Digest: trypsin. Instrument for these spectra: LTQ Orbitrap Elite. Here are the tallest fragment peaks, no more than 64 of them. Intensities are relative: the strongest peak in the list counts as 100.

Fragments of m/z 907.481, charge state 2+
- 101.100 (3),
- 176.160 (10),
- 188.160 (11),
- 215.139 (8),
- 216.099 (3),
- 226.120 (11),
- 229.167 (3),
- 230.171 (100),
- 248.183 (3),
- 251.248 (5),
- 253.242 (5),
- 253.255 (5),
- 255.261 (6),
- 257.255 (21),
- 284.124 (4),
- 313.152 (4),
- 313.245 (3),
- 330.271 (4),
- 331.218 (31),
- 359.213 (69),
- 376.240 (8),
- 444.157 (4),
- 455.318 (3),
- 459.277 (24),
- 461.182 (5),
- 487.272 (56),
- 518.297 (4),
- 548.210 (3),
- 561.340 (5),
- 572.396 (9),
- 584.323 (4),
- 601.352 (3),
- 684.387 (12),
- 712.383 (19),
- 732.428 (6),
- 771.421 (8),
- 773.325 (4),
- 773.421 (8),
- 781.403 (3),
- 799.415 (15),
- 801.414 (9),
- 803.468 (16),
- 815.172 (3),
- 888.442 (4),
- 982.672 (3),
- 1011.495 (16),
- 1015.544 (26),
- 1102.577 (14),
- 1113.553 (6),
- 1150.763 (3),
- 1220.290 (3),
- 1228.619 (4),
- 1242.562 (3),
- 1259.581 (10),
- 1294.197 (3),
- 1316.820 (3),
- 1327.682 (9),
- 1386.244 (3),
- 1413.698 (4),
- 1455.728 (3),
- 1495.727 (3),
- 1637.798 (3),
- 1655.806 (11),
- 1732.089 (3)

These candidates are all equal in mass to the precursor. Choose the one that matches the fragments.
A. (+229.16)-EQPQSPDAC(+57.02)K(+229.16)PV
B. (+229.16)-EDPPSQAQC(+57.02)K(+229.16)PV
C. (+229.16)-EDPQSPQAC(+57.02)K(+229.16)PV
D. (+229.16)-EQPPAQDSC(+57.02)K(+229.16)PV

Choice A ((+229.16)-EQPQSPDAC(+57.02)K(+229.16)PV). Matches among the b and y ions: 14 for A, 6 for B, 8 for C and 9 for D.

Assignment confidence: almost certain, 99%
Matched peaks:
215.139	y2
216.099	int(QS)
226.120	int(QP)
230.171	tag ion
284.124	int(PDA)
313.152	int(PQS)
331.218	a1
359.213	b1
444.157	int(PDAC(+57.02))
455.318	int(K(+229.16)P)
459.277	a2
487.272	b2
518.297	int(C(+57.02)K(+229.16))
572.396	y3
584.323	b3
684.387	a4
712.383	b4
732.428	y4
771.421	a5
781.403	b5-H2O
799.415	b5
801.414	int(PDAC(+57.02)K(+229.16))
803.468	y5
1011.495	b7
1015.544	y7
1102.577	y8
1242.562	b9
1327.682	y10